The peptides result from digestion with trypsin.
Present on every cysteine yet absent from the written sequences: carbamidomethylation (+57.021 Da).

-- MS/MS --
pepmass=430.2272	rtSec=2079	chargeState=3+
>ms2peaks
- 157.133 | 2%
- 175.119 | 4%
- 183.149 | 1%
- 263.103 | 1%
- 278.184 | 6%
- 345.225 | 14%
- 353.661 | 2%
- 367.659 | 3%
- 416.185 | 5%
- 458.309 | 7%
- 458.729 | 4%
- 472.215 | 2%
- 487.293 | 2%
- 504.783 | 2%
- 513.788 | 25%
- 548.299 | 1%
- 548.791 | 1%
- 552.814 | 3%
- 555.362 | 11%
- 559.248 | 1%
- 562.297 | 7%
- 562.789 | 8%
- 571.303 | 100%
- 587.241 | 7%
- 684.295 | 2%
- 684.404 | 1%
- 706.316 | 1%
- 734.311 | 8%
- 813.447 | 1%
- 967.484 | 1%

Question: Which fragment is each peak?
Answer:
  571.303 y10++
  513.788 y9++
  345.225 y3
  555.362 y5
  562.789 y10-NH3++
  734.311 b6
  458.309 y4
  562.297 y10-H2O++
  278.184 y5++
  416.185 b7++
  175.119 y1
  367.659 b6++
  472.215 internal GREE
  504.783 y9-H2O++
  263.103 b2
  706.316 a6
  813.447 y7
  684.404 y6

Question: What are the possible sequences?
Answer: FN(+0.98)GREEPLGLR
Reliability: 0.99
Alternative assignments: none in contention